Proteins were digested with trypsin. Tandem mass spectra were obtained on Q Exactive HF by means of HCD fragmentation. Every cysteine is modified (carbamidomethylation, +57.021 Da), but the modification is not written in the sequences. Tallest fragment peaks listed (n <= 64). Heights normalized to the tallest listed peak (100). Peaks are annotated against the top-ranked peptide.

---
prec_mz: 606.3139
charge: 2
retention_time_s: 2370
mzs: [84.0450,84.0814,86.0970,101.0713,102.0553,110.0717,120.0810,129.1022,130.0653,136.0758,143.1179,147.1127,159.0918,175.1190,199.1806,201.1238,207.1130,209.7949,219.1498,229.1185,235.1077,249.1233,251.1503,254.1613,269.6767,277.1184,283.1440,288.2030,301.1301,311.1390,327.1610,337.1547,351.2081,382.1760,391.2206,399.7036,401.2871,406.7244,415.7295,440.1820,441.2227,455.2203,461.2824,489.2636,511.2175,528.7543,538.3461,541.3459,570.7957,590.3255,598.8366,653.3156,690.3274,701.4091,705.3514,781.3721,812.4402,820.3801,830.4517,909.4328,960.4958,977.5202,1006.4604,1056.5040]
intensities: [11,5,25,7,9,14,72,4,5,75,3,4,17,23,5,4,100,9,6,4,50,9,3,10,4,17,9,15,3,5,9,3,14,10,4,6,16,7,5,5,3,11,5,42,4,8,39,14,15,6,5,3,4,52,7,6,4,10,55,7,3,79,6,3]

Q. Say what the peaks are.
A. a2 = 207.1130, y7 = 977.5202, immonium Y = 136.0758, immonium F = 120.0810, y6 = 830.4517, y5 = 701.4091, b2 = 235.1077, y7^2+ = 489.2636, y4 = 538.3461, immonium L/I = 86.0970, y1 = 175.1190, FE internal = 277.1184, y3 = 401.2871, y8^2+ = 570.7957, y2 = 288.2030, immonium H = 110.0717, y5^2+ = 351.2081, immonium E-H2O = 84.0450, b3 = 382.1760, YF-CO internal = 283.1440, immonium E = 102.0553, FE-CO internal = 249.1233, y6-H2O^2+ = 406.7244, YF internal = 311.1390, y6^2+ = 415.7295, YFE internal = 440.1820, b4 = 511.2175, y4^2+ = 269.6767, y6-H2O = 812.4402, HL internal = 251.1503, y7-NH3 = 960.4958, YH internal = 301.1301

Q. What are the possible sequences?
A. AYFEYHLLR [very high]
Probably co-isolated: RPHFDAGQFVEEWDDESARK [z=4] - y1 = 147.1127, b2 = 254.1613, b3 = 391.2206, y4 = 461.2824, y5 = 590.3255, b5 = 653.3156, y6 = 705.3514, b7 = 781.3721, y7 = 820.3801, b8 = 909.4328, y8 = 1006.4604, b9 = 1056.5040